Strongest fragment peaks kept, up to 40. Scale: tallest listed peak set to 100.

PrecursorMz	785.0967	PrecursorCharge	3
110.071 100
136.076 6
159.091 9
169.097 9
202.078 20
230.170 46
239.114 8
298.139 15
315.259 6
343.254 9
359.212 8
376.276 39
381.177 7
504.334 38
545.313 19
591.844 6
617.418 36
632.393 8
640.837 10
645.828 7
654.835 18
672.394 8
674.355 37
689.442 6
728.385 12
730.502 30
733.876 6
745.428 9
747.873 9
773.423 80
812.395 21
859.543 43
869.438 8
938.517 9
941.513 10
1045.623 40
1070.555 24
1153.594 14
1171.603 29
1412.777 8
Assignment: [+229.1629]-ISDEVPAETHWELLQK[+229.1629] (99%)
Mods: a TMT 6/10/11-plex tag on the N-terminus and a TMT 6/10/11-plex tag on K16
Molecular formula: C101[13C]8H171N23[15N]2O32
Monoisotopic mass: 2352.2731 Da
Intensity explained: 87%
Bonds covered: 13 of 15
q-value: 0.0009
Source protein: DNA ligase (ligA, A0A411DR48)
Position in protein: 226-241
Specificity: one end was not made by the enzyme
Residues whose order the peaks leave open: S2-D3, P6-A7
Assigned peaks:
110.071,imm(H)
159.091,imm(W)
169.097,int. PA
230.170,whole tag
239.114,int. TH
298.139,int. PAE
315.259,a1
343.254,b1
376.276,y1
504.334,y2
545.313,b3
591.844,y7²⁺
617.418,y3
645.828,b10-H2O²⁺
654.835,b10²⁺
674.355,b4
730.502,y4
745.428,a5
747.873,b11²⁺
773.423,b5
812.395,b12²⁺
859.543,y5
941.513,b7
1045.623,y6
1070.555,b8
1153.594,b9-H2O
1171.603,b9
1412.777,y9

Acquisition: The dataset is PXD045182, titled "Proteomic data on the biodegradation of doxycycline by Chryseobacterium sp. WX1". organism=Chryseobacterium sp. P567. The sample: strain: WX1; material: cells; time: 24 h; medium: doxycycline degradation medium. The protease here was trypsin. The instrument in this experiment was Orbitrap Exploris 480; ions were fragmented by HCD.